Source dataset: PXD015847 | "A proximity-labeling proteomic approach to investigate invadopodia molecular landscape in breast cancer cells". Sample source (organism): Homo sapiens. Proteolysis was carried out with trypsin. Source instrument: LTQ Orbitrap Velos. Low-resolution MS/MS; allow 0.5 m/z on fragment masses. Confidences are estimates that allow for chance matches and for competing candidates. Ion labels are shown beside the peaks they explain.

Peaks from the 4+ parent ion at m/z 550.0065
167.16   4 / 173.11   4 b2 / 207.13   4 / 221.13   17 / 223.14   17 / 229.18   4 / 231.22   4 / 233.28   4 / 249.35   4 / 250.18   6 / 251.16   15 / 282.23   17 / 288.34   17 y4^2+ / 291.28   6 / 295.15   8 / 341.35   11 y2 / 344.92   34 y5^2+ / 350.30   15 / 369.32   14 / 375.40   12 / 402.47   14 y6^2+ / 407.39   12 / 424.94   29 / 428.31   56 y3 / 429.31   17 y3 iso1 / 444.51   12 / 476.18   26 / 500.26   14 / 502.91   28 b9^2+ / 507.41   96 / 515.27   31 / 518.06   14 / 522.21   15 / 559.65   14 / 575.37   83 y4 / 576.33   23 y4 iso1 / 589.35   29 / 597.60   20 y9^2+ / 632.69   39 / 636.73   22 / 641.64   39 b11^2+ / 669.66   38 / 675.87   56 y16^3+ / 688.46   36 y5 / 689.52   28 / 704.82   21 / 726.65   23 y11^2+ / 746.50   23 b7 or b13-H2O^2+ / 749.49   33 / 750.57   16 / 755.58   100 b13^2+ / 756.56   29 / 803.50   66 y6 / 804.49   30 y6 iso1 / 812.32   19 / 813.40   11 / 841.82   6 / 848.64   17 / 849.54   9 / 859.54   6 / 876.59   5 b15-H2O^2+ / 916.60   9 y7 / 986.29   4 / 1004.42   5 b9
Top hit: GDSKKDDEENYLDLFSH(cam)K - moderate
Precursor neutral mass: 2195.997 Da